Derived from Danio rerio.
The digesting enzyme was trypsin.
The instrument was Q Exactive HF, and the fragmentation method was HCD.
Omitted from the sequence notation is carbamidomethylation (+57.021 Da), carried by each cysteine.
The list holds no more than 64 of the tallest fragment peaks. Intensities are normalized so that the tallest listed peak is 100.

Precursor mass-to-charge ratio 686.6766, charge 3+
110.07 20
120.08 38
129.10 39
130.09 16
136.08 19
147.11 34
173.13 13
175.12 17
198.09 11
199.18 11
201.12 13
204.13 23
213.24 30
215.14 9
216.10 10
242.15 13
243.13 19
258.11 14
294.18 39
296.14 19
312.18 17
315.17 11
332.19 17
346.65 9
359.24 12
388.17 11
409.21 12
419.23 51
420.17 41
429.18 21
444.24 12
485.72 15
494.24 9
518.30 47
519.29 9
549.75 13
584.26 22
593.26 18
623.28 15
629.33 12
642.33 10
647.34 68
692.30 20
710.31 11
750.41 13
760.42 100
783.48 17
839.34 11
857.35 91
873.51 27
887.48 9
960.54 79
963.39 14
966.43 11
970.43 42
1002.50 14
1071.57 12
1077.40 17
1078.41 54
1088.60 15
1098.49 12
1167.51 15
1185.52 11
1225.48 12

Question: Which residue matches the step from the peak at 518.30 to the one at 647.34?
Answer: Measured gap 129.04 versus residue mass 129.04: a match to glutamate (E).

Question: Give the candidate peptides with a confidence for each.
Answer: ASHPTESM(+15.99)LQSLLEVSQGK, probability 99%

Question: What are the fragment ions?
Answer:
m/z 147.11: y1
m/z 204.13: y2
m/z 332.19: y3
m/z 419.23: y4
m/z 518.30: y5
m/z 647.34: y6
m/z 760.42: y7
m/z 873.51: y8
m/z 960.54: y9
m/z 1088.60: y10
m/z 296.14: b3
m/z 494.24: b5
m/z 623.28: b6
m/z 710.31: b7
m/z 857.35: b8
m/z 429.18: b8++
m/z 970.43: b9
m/z 485.72: b9++
m/z 1098.49: b10
m/z 549.75: b10++
m/z 1185.52: b11
m/z 593.26: b11++
m/z 129.10: y1-H2O
m/z 130.09: y1-NH3
m/z 315.17: y3-NH3
m/z 629.33: y6-H2O
m/z 1071.57: y10-NH3
m/z 692.30: b7-H2O
m/z 346.65: b7-H2O++
m/z 839.34: b8-H2O
m/z 420.17: b8-H2O++
m/z 1167.51: b11-H2O
m/z 584.26: b11-H2O++
m/z 173.13: int(SL-CO)
m/z 198.09: int(QS-H2O)
m/z 201.12: int(SL)
m/z 215.14: int(LE-CO)
m/z 216.10: int(QS)
m/z 242.15: int(LQ)
m/z 243.13: int(LE)
m/z 110.07: immonium H

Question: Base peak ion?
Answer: At m/z 760.42 the ion is y7, which denotes the last 7 residues (LEVSQGK), charge 1+.

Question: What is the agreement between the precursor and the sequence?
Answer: Error -0.9 ppm vs. calculated m/z 686.6772.